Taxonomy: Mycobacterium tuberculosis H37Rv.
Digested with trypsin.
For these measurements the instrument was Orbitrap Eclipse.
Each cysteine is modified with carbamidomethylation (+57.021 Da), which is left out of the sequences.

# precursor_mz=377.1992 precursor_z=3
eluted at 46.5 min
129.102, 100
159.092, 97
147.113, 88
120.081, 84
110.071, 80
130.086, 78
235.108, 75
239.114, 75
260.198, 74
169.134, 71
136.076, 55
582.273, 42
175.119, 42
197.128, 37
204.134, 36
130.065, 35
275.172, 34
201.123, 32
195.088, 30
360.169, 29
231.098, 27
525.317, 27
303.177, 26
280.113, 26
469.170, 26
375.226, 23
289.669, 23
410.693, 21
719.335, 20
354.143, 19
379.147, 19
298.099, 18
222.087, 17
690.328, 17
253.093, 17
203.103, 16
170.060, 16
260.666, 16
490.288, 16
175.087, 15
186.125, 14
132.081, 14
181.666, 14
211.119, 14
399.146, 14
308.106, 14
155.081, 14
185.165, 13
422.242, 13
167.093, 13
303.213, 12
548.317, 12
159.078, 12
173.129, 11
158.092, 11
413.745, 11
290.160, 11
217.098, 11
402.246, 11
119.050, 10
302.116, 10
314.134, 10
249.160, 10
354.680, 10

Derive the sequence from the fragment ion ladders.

The precursor has m/z 377.1992 and charge 3+, which gives a neutral mass of 1128.576 Da.

y series, C-terminal end first, starting from the mass of water plus a proton (19.018):
y1 147.113: +128.095 = K
y2 204.134: +57.021 = G
y3 275.172: +71.038 = A
y4 422.242: +147.070 = F
y5 582.273: +160.031 = C(+57.02)
y6 719.335: +137.062 = H
MH+ - last y ion: 410.25 = a gap, not read here

b fragments, read from the N-terminus, starting with one proton (1.007):
b2 197.128: +196.121 = possibly P + V (order not shown)
b 548.317: +351.189 = a gap, not read here

b 197.128 plus y 719.335 differs from the neutral mass plus two protons by 214.13 = possibly L/I + T (order not shown)

Result: [196.121][214.13]HCFAGK, incomplete where a mass is shown.

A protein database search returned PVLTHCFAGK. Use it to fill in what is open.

196.121 Da is PV, whose residues add up to 196.121.
214.13 Da is LT, whose residues add up to 214.132.
Its calculated mass is 1128.575 Da, and the precursor gives 1128.576.

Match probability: 99%
Marked peaks: y1 (147.113), y2 (204.134), y3 (275.172), y4 (422.242), y5 (582.273), y6 (719.335), y6²⁺ (360.169), y7²⁺ (410.693), b2 (197.128), b5 (548.317), b6²⁺ (354.680), y1-H2O (129.102), y1-NH3 (130.086), y2-H2O (186.125), a2 (169.134), int. CFA (379.147), int. THC (399.146), Imm-H (110.071), Imm-F (120.081)